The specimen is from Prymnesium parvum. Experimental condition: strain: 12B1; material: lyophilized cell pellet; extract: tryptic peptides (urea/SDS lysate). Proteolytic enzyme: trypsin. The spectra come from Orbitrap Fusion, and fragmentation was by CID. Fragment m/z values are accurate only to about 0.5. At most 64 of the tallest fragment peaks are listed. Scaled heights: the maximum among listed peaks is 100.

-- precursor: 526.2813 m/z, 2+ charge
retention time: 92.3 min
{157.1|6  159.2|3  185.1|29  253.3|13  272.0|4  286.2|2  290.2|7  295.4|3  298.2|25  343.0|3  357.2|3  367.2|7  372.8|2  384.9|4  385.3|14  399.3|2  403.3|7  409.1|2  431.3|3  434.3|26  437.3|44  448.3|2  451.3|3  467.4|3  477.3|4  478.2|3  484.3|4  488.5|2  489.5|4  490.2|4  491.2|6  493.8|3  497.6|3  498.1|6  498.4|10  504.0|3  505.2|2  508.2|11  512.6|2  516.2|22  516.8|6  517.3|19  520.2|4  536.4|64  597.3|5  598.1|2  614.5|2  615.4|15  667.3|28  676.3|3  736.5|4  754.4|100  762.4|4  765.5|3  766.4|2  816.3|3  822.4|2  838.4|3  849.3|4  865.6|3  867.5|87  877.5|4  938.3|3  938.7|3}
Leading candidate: LAISMVFDR 99%
Molecular formula: C47H78N12O13S | Error: -4.9 ppm | Intensity explained: 73% | Bond coverage: 7 of 8 | Protein: Uncharacterized protein (AB1Y20_006829, A0AB34IZZ9) | Residues whose order the peaks leave open: L1-A2
Fragment assignments:
{157.1|6(n/a)  159.2|3(n/a)  185.1|29(b2)  253.3|13(n/a)  272.0|4(n/a)  286.2|2(n/a)  290.2|7(y2)  295.4|3(n/a)  298.2|25(b3)  343.0|3(n/a)  357.2|3(n/a)  367.2|7(b4-H2O)  372.8|2(n/a)  384.9|4(n/a)  385.3|14(b4)  399.3|2(n/a)  403.3|7(n/a)  409.1|2(n/a)  431.3|3(n/a)  434.3|26(y7++)  437.3|44(y3)  448.3|2(n/a)  451.3|3(n/a)  467.4|3(n/a)  477.3|4(n/a)  478.2|3(n/a)  484.3|4(n/a)  488.5|2(n/a)  489.5|4(n/a)  490.2|4(n/a)  491.2|6(n/a)  493.8|3(n/a)  497.6|3(n/a)  498.1|6(n/a)  498.4|10(b5-H2O)  504.0|3(n/a)  505.2|2(n/a)  508.2|11(n/a)  512.6|2(n/a)  516.2|22(b5)  516.8|6(n/a)  517.3|19(n/a)  520.2|4(n/a)  536.4|64(y4)  597.3|5(b6-H2O)  598.1|2(n/a)  614.5|2(n/a)  615.4|15(b6)  667.3|28(y5)  676.3|3(n/a)  736.5|4(y6-H2O)  754.4|100(y6)  762.4|4(b7)  765.5|3(n/a)  766.4|2(n/a)  816.3|3(n/a)  822.4|2(n/a)  838.4|3(n/a)  849.3|4(n/a)  865.6|3(n/a)  867.5|87(y7)  877.5|4(b8)  938.3|3(n/a)  938.7|3(n/a)}